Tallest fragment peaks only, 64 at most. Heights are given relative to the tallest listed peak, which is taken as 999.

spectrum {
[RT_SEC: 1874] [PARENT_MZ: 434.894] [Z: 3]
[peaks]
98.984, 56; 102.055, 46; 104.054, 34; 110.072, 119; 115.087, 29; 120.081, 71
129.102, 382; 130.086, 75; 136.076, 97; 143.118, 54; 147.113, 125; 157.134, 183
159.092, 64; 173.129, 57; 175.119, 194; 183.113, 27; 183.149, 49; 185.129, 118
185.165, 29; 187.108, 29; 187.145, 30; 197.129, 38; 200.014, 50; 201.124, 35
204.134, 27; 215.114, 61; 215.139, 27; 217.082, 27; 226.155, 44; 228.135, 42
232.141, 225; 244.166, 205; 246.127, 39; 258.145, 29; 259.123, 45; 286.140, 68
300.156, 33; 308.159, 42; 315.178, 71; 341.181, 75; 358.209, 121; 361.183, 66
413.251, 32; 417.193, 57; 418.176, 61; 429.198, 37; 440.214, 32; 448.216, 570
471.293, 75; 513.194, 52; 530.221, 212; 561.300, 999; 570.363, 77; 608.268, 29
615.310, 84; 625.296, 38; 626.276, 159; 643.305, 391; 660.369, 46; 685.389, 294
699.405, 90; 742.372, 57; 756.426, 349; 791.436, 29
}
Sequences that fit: {"DDKGNLVISEGR": "very high, 99%"}
Formula: C53H91N17O21
Theoretical neutral mass: 1301.6575 Da
Precursor neutral mass: 1301.660 Da
Peak assignments:
175.119,y1+
232.141,y2+
361.183,y3+
448.216,y4+
561.300,y5+
660.369,y6+
530.221,b5+
643.305,b6+
742.372,b7+
215.114,y2-NH3+
756.426,y7-NH3+
513.194,b5-NH3+
625.296,b6-H2O+
626.276,b6-NH3+
615.310,a6+
173.129,internal-IS-CO
183.113,internal-IS-H2O
201.124,internal-IS
217.082,internal-SE
228.135,internal-NL
413.251,internal-KGNL
102.055,Imm-E
Probable second peptide in the scan: IADVINPK (2+), giving y1+ 147.113, b2+ 185.129, y2+ 244.166, b3+ 300.156, y3+ 358.209, y4+ 471.293, y5+ 570.363, y6+ 685.389

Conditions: Experimental condition: organism: Treponema phagedenis; material: cell pellet. Proteins were subjected to digestion with trypsin. The experiment used Q Exactive as its mass spectrometer.